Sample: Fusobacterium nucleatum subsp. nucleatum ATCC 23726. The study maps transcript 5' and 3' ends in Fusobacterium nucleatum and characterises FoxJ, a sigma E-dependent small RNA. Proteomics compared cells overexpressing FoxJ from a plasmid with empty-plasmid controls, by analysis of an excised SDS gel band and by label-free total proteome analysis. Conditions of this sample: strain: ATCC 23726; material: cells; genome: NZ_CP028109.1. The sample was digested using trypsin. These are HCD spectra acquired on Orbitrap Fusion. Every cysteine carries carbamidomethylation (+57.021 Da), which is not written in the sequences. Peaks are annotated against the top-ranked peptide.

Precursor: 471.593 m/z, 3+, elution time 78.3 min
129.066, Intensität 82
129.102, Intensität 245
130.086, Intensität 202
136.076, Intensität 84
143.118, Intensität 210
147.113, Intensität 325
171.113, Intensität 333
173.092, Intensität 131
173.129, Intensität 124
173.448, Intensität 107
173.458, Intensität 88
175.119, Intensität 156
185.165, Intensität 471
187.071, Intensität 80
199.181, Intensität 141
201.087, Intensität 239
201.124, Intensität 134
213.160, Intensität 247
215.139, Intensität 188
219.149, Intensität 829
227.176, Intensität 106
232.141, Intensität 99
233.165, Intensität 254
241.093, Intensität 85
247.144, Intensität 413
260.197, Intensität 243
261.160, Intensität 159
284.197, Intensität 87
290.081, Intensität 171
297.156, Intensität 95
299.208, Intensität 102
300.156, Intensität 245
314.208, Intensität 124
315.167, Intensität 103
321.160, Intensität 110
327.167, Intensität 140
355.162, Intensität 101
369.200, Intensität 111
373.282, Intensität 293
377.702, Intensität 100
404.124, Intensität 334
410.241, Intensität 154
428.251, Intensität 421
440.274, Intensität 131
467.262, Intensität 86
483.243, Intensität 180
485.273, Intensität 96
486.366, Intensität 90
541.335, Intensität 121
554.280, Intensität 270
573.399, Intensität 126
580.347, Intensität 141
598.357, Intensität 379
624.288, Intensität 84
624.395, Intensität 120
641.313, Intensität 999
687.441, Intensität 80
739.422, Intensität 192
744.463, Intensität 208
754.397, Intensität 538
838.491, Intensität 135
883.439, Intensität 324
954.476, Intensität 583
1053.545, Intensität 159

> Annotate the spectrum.
y1: 175.119
a2: 219.149
y2: 232.141
b2: 247.144
int IVA: 284.197
int VAE: 300.156
y6^2: 321.160
y3: 369.200
y7^2: 377.702
y4: 483.243
y5: 554.280
y6-17: 624.288
y6: 641.313
y7: 754.397
y8: 883.439
y9: 954.476
y10: 1053.545

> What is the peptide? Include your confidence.
VFIVAEISANHGR (99%)
Apparently also in the isolation window: KGIELGAGNSILIK, charge 3, m/z 471.62; its peaks: y1 147.113, y2 260.197, b3 299.208, y3 373.282, b4 428.251, y4 486.366, b5 541.335, y5 573.399, b6 598.357, y6 687.441, y7 744.463